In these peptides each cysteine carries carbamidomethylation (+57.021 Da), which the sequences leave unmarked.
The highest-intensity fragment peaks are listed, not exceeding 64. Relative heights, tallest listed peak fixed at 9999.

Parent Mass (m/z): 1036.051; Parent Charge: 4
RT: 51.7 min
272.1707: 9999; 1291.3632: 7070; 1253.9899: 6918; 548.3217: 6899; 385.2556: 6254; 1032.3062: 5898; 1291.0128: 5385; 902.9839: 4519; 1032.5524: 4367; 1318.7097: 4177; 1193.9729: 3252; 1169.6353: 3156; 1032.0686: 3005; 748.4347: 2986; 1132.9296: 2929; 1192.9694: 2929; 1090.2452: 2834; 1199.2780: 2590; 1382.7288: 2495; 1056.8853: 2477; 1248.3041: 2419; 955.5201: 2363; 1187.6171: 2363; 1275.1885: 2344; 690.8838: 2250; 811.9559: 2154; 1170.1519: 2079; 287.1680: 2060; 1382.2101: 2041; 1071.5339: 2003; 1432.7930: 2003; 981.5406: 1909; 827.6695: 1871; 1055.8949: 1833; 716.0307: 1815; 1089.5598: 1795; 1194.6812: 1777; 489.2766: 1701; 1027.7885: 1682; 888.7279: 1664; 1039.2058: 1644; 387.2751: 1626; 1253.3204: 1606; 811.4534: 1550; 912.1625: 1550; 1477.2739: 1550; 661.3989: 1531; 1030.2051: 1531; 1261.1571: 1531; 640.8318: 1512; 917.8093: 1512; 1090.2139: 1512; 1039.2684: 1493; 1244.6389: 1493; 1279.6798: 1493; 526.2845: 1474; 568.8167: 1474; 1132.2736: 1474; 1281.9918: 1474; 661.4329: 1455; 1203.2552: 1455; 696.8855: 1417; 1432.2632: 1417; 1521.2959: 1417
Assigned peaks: none made
Assignment: no confident match
Neutral mass: 4140.175 Da

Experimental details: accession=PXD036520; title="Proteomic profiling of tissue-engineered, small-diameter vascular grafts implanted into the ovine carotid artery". Species of origin: Ovis aries. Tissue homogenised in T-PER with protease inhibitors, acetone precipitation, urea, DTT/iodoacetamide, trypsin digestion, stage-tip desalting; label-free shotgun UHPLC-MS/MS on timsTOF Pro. Protein cleavage by trypsin. MS used: timsTOF Pro.